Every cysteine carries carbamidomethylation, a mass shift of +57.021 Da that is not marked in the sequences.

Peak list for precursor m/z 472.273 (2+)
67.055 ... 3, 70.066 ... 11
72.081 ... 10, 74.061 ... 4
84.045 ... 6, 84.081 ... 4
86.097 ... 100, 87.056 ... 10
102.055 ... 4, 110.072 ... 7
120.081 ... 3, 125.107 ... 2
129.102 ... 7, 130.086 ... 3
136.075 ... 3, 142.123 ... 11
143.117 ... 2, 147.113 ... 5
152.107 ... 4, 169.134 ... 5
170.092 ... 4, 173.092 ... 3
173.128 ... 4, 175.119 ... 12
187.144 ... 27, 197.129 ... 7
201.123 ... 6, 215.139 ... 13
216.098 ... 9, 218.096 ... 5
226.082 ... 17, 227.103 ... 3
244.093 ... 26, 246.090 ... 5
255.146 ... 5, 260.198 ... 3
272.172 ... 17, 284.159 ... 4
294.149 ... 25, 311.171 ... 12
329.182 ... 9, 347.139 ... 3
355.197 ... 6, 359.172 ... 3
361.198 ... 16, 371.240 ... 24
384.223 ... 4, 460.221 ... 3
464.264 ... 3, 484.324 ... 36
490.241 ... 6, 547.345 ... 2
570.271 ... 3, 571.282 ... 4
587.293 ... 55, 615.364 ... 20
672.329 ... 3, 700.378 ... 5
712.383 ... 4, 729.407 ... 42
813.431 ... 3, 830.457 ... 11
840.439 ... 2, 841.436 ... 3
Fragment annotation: 175.12 [y1], 272.17 [y2], 371.24 [y3], 484.32 [y4], 615.36 [y5], 729.41 [y6], 830.46 [y7], 215.14 [b2], 329.18 [b3], 460.22 [b4], 255.15 [y2-17], 712.38 [y6-17], 813.43 [y7-17], 197.13 [b2-18], 311.17 [b3-18], 187.14 [a2], 216.10 [internal TN], 218.10 [internal NM-28], 246.09 [internal NM], 347.14 [internal TNM], 359.17 [internal NMI], 70.07 [immonium P], 72.08 [immonium V], 74.06 [immonium T], 86.10 [immonium L/I], 87.06 [immonium N]
Rank 1: LTNMIVPR (confidence 99%)
Chemical formula: C41H74N12O11S
Theoretical neutral mass: 942.5321 Da
Share of listed intensity explained: 59%
Bonds covered: 7 of 7
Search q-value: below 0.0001
Measured neutral mass: 942.531 Da
Order not fixed by the main ion series: none

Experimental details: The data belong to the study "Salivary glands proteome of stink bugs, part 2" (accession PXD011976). Sampled organism(s): Nezara viridula. Experimental condition: material: salivary glands; sex and stage: mature female; extract: soluble protein extract, trypsin digest. Digestion was done with trypsin. Instrument for these spectra: Q Exactive Plus.